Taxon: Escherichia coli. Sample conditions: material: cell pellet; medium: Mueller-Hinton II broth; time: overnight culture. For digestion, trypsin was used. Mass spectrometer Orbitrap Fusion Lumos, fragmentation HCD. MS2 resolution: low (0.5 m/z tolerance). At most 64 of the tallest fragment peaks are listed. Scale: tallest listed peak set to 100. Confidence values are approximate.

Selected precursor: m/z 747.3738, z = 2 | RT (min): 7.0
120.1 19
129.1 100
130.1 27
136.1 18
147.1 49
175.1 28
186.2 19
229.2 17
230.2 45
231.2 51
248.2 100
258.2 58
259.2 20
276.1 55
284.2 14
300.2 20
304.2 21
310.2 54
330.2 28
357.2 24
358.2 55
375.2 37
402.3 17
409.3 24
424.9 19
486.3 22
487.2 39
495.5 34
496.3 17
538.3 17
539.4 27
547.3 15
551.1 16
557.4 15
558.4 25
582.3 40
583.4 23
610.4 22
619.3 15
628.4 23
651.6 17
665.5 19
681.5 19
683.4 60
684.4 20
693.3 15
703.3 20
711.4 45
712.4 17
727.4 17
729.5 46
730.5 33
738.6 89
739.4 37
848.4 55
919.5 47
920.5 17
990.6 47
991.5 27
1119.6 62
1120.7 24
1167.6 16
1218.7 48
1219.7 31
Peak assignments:
| m/z | ion |
|---|---|
| 120.1 | imm F |
| 129.1 | y(1)-H2O+ |
| 136.1 | imm Y |
| 147.1 | y(1)+ |
| 248.2 | a(2)+ |
| 258.2 | b(2)-H2O+ |
| 276.1 | b(2)+ |
| 310.2 | y(2)+ |
| 357.2 | b(3)-H2O+ |
| 358.2 | b(3)-NH3+ |
| 375.2 | b(3)+ |
| 424.9 | y(7)++ |
| 486.3 | b(4)-H2O+ |
| 487.2 | b(4)-NH3+ |
| 547.3 | a(5)+ |
| 557.4 | b(5)-H2O+ |
| 558.4 | b(5)-NH3+ |
| 582.3 | y(5)+ |
| 628.4 | b(6)-H2O+ |
| 683.4 | y(12)++ |
| 711.4 | y(6)+ |
| 712.4 | y(6)+ isotope |
| 738.6 | precursor-H2O++ |
| 848.4 | y(7)+ |
| 919.5 | y(8)+ |
| 920.5 | y(8)+ isotope |
| 990.6 | y(9)+ |
| 991.5 | y(9)+ isotope |
| 1119.6 | y(10)+ |
| 1120.7 | y(10)+ isotope |
| 1167.6 | b(11)-NH3+ |
| 1218.7 | y(11)+ |
| 1219.7 | y(11)+ isotope |
Top candidate: QFVEAAHESGKYK
Match confidence: confident, 99%
PTMs: none | Formula: C67H100N18O21 | Explained intensity: 64% | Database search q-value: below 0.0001 | From protein: Uncharacterized oxidoreductase YgjR (ygjR, P42599) | Protein's organism: Escherichia coli | Precursor neutral mass: 1492.733 Da | Order taken from the database: S9-K11